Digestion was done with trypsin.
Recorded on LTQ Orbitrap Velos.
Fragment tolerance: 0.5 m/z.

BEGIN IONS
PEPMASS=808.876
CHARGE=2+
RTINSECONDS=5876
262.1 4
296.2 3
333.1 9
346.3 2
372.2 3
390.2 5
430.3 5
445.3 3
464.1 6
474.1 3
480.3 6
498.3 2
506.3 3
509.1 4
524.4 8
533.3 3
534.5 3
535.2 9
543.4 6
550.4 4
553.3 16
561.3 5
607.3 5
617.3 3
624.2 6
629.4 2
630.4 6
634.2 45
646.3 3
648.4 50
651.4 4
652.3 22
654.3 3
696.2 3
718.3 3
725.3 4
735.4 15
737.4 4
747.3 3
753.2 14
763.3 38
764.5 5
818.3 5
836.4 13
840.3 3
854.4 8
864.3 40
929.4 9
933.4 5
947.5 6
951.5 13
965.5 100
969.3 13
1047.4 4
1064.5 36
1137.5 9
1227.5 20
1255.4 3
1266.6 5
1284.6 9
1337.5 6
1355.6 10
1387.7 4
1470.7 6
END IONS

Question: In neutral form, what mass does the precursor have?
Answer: Evaluating 2 × (m/z − 1.00728) gives 1615.737 Da.

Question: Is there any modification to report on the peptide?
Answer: Yes; carbamidomethylation on C4.

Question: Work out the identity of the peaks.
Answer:
965.5,y9+
648.4,y6+
634.2,b6-H2O+
864.3,y8+
763.3,y7+
1064.5,y10+
652.3,b6+
1227.5,y11+
553.3,b5+
735.4,b7-H2O+
753.2,b7+
951.5,b9-H2O+
969.3,b9+
836.4,b8-H2O+
1355.6,b13+
333.1,y3+
535.2,b5-H2O+
1137.5,b11+
1284.6,b12+
854.4,b8+
1337.5,b13-H2O+
480.3,y4+
947.5,y9-H2O+
630.4,y6-H2O+
624.2,a6+
1266.6,b12-H2O+
764.5,y7+ isotope
390.2,b4+
725.3,a7+
1387.7,y12+
262.1,y2+
372.2,b4-H2O+
533.3,y5-H2O+

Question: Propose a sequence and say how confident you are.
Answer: GATC[+57.0215]YVTTDPAFADK (prob. 99%)

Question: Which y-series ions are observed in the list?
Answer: y2, y3, y4, y6, y7, y8, y9, y10, y11 and y12.

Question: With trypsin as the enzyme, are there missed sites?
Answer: None present.